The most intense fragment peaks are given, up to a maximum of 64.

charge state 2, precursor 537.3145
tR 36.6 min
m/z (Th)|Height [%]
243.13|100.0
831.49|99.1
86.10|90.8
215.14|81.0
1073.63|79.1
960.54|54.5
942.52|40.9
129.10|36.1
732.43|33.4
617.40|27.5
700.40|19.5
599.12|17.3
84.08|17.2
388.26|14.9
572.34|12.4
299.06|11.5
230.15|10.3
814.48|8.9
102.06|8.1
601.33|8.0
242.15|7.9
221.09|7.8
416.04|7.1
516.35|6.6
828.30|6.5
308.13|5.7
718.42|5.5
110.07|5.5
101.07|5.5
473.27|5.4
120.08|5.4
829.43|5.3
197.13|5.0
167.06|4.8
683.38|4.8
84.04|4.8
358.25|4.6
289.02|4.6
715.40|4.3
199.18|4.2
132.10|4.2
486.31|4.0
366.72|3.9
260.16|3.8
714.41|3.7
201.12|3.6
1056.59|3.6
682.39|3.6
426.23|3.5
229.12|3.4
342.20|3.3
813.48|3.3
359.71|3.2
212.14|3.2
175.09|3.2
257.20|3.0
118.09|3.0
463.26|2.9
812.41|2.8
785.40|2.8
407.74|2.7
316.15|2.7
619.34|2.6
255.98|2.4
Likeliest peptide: LEVDTKKQI (prob. 0.99)
Error: +1.5 ppm
Intensity explained: 70%
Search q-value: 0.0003
Protein's organism: Homo sapiens
Order not shown by the fragments: none
Peak labels: 132.10 is y(1) +I, 260.16 is y(2) +Q, 388.26 is y(3) +K, 516.35 is y(4) +K, 617.40 is y(5) +T, 732.43 is y(6) +D, 366.72 is y(6)++, 831.49 is y(7) +V, 960.54 is y(8) +E, 243.13 is b(2) +LE, 342.20 is b(3) +V, 814.48 is b(7), 942.52 is b(8) +Q, 242.15 is y(2)-H2O, 714.41 is y(6)-H2O, 715.40 is y(6)-NH3, 813.48 is y(7)-H2O, 463.26 is b(8)-NH3++, 215.14 is a(2), 201.12 is internal EV-CO, 212.14 is internal TK-H2O, 229.12 is internal EV, 230.15 is internal TK, 257.20 is internal KK, 316.15 is internal VDT, 358.25 is internal TKK, 473.27 is internal DTKK, 486.31 is internal TKKQ, 84.04 is imm(E-H2O), 84.08 is imm(K-NH3), 86.10 is imm(L/I), 101.07 is imm(Q), 102.06 is imm(E)

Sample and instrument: organism=Homo sapiens. Recorded for this sample: extract: MHC class I immunoprecipitated peptides. Proteolytic digestion was not part of the sample preparation. Mass spectrometer used: orbitrap.